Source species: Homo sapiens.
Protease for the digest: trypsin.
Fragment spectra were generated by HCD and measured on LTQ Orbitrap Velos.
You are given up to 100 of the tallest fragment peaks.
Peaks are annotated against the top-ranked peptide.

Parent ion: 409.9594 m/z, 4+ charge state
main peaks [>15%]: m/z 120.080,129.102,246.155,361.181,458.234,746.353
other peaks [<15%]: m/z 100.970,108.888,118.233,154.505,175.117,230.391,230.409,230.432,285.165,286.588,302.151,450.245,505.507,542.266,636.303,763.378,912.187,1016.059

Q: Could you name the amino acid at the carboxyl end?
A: Arginine (R)

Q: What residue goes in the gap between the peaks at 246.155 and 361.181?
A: Measured gap 115.026 versus residue mass 115.027: a match to aspartate (D).

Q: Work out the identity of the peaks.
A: y1 +R (175.12), y2 +A (246.16), y3 +D (361.18), y4 +P (458.23), b2 +RQ (285.17), b4 +QE (542.27), b6 +GF (746.35), Imm-F (120.08)

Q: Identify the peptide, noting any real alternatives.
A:
1. RQQEGFKGTFPDAR (very strong, 99%)

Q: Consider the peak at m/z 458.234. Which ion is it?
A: m/z: 458.234 | Ion: y4 | Description: the last 4 residues (PDAR), charge 1+

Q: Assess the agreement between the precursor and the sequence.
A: m/z calculated: 409.9602. Resulting error: -2.0 ppm.

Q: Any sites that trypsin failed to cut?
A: Missed cleavages: 2; C-terminal to R1 and K7.